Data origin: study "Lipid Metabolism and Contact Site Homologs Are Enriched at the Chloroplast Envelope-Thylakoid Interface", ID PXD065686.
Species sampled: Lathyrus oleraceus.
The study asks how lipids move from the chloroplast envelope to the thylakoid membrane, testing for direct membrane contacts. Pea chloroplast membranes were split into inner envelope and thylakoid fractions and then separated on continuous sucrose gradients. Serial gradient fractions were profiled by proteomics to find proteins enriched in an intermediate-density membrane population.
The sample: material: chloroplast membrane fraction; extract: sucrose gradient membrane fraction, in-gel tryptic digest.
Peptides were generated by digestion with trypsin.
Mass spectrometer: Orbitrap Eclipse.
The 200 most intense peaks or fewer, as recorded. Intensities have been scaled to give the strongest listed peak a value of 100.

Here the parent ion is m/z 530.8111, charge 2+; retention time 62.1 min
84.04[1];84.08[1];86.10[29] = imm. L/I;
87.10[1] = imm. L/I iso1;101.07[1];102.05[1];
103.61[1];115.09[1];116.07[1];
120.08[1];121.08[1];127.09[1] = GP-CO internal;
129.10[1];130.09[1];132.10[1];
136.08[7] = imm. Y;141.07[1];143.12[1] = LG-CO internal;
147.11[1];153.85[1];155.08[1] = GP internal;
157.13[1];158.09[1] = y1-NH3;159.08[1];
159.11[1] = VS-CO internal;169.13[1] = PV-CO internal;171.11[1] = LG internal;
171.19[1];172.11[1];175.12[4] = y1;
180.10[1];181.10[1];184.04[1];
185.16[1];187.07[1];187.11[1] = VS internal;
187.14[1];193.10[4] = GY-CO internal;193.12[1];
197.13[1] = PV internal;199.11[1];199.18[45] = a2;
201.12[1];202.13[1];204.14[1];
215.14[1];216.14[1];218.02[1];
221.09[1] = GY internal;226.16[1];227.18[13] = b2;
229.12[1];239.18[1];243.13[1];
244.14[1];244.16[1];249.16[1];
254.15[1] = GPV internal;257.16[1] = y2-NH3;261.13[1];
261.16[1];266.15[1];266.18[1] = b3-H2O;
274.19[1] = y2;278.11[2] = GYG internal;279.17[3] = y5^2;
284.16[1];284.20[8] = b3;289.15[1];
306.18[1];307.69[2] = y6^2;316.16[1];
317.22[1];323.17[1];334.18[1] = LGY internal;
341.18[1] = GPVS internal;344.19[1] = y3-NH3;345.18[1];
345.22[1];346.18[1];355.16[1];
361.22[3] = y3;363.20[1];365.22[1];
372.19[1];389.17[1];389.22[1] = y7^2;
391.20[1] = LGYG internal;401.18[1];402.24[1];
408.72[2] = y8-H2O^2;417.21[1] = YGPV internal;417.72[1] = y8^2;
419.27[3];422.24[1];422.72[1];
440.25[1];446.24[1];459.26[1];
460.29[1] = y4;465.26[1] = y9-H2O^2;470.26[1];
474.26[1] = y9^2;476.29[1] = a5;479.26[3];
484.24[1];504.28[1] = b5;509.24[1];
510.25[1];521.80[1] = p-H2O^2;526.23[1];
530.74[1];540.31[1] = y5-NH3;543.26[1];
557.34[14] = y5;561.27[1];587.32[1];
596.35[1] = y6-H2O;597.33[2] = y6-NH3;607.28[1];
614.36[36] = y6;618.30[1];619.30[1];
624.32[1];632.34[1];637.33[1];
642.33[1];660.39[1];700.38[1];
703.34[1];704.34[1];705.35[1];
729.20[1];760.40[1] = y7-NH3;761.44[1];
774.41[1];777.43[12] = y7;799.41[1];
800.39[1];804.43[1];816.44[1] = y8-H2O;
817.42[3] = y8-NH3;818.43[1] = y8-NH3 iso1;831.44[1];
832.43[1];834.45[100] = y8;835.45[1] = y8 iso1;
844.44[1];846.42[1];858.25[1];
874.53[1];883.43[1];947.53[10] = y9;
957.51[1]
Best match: LLGYGPVSVR, firm
Mods: none
Theoretical neutral mass: 1059.6077 Da
Precursor mass error: -0.0 ppm
Bond coverage: 9 of 9
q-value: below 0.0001
Source protein: Inactive ATP-dependent zinc metalloprotease FTSHI 5 (KIW84_063900, A0A9D4WB26)
Residues: 628-637
Order taken from the database: none